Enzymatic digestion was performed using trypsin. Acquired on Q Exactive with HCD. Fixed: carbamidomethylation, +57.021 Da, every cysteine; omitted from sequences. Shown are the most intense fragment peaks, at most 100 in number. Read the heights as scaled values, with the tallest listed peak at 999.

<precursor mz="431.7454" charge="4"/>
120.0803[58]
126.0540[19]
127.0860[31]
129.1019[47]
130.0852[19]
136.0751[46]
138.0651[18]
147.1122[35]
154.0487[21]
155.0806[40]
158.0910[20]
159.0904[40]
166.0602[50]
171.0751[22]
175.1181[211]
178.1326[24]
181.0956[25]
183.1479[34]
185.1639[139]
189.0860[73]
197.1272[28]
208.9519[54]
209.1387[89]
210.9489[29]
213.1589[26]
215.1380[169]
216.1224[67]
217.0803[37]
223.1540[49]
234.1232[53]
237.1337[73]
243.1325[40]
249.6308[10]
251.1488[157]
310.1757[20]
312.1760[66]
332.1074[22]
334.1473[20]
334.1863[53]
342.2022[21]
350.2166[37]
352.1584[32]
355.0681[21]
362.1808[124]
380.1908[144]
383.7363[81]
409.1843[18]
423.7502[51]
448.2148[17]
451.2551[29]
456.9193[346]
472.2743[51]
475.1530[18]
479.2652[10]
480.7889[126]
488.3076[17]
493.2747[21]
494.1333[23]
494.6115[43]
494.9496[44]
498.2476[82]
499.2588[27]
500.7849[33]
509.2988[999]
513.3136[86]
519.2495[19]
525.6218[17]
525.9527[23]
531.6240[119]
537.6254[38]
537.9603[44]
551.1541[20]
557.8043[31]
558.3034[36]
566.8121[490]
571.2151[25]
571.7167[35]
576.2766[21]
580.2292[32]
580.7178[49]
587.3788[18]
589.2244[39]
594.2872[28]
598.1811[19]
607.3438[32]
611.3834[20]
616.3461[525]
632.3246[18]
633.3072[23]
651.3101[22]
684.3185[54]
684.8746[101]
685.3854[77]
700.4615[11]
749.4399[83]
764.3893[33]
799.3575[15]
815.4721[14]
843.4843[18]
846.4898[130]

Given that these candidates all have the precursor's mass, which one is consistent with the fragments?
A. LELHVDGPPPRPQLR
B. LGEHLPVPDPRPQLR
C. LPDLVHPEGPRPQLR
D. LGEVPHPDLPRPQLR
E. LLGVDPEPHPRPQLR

Option: A; peptide: LELHVDGPPPRPQLR. Counting the matched b and y ions gives 14 for A, 5 for B, 4 for C, 4 for D and 5 for E.

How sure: 99%
What each peak is: internal-GP-CO at 127.09, internal-GP at 155.08, y1-NH3 at 158.09, y1 at 175.12, internal-HV-CO at 209.14, a2 at 215.14, internal-LH-CO at 223.15, internal-HV at 237.13, b2 at 243.13, internal-LH at 251.15, internal-LHV at 350.22, internal-HVD at 352.16, internal-ELH-H2O at 362.18, internal-ELH at 380.19, y6^2 at 383.74, internal-HVDG at 409.18, y7-NH3^2 at 423.75, y12^3 at 456.92, y8-NH3^2 at 472.27, y8^2 at 480.79, b4 at 493.27, y13^3 at 494.61, y13^3 13C at 494.95, y9-NH3^2 at 500.78, y9^2 at 509.30, y4 at 513.31, y14^3 at 537.63, y14^3 13C at 537.96, y10-H2O^2 at 557.80, y10-NH3^2 at 558.30, y10^2 at 566.81, y11-H2O^2 at 607.34, y11^2 at 616.35, y12^2 at 684.87, y6-NH3 at 749.44, b7 at 764.39, y7-NH3 at 846.49